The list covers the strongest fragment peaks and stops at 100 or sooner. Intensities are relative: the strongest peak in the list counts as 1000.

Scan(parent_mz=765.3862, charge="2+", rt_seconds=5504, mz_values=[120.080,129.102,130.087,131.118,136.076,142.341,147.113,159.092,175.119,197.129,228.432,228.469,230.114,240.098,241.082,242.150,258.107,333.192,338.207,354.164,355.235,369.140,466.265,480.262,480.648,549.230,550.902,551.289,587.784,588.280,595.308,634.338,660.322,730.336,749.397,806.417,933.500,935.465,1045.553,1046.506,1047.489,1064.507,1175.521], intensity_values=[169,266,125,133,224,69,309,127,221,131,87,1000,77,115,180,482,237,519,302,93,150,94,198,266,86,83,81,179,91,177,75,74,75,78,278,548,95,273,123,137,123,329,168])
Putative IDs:
1) [Gln->pyro-Glu]-QILQEEGPTAFWK [99%]
Modified residues: cyclisation to pyroglutamate on the N-terminus
Precursor error: +1.1 ppm
Intensity explained: 69%
Cleavages seen: 9 of 12
Organism: Homo sapiens
Neutral mass: 1528.758 Da
Order taken from the database: Q1-L3, P8-T9
Marked peaks:
- 120.080: immonium F
- 129.102: y1-H2O
- 130.087: y1-NH3
- 147.113: y1
- 159.092: immonium W
- 197.129: a2
- 230.114: int QE-CO
- 240.098: int QE-H2O
- 242.150: int LQ
- 258.107: int QE
- 333.192: y2
- 338.207: b3
- 355.235: int ILQ
- 466.265: b4
- 480.262: y3
- 551.289: y4
- 587.784: y10-H2O++
- 588.280: y10-NH3++
- 595.308: b5
- 634.338: y5-H2O
- 749.397: y6
- 806.417: y7
- 935.465: y8
- 1046.506: y9-H2O
- 1047.489: y9-NH3
- 1064.507: y9
- 1175.521: y10-NH3

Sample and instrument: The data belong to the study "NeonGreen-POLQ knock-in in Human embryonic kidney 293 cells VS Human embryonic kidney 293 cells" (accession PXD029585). The analysed material came from Homo sapiens. Experimental condition: strain: HEK-293T; material: nuclear extract; extract: mNeonGreen-Trap immunoprecipitation. The proteins underwent trypsin digestion. Measured on Orbitrap Exploris 480 (HCD).